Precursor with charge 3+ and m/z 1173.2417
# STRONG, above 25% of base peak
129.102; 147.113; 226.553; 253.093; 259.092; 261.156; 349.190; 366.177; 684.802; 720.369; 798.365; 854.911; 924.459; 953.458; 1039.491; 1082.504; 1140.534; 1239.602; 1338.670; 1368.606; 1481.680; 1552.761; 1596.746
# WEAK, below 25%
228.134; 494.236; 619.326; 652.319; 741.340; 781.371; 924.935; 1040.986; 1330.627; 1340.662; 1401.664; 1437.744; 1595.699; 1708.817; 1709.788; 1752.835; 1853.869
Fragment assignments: 147.11 is y1 +K; 349.19 is y3 +AM; 619.33 is y6 +GNV; 720.37 is y7 +T; 924.46 is y9 +GF; 1039.49 is y10 +D; 1140.53 is y11 +T; 1239.60 is y12 +V; 1338.67 is y13 +V; 1437.74 is y14 +V; 1552.76 is y15 +D; 953.46 is b9; 1082.50 is b10 +E; 1368.61 is b13 +GND; 684.80 is b13++; 1481.68 is b14 +I; 741.34 is b14++; 1595.70 is b15 +N; 798.37 is b15++; 1708.82 is b16 +L; 854.91 is b16++; 1040.99 is b20++; 129.10 is y1-H2O; 924.94 is b18-H2O++; 228.13 is internal IN
Leading candidate: LGPMFHGNVEGNDINLGTVDVVVTDGFTGNVAMK
P(correct): 99%
Modifications: none; Mass error: +0.4 ppm; Share of listed intensity explained: 67%; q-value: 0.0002; Protein: Phosphate acyltransferase (plsX, H9UCB5); Residues: 203-236; Observed mass: 3516.703 Da; Stretches of unproven order: L1-V9, G11-D13, G17-V19, G26-F27, G29-V31, A32-M33

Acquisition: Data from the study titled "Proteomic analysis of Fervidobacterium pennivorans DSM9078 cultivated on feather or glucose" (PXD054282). In terms of species, the sample is from Fervidobacterium pennivorans DSM 9078. The study asks which enzymes the thermophilic anaerobe Fervidobacterium pennivorans DSM 9078 uses to degrade chicken feather keratin. Cells were grown with feather or glucose as the sole carbon source, and both the cellular proteome and the exoproteome were analysed by label-free shotgun proteomics. Recorded for this sample: strain: DSM 9078; genome: CP003260. Digestion protease: trypsin. The experiment used Orbitrap Exploris 480 as its mass spectrometer.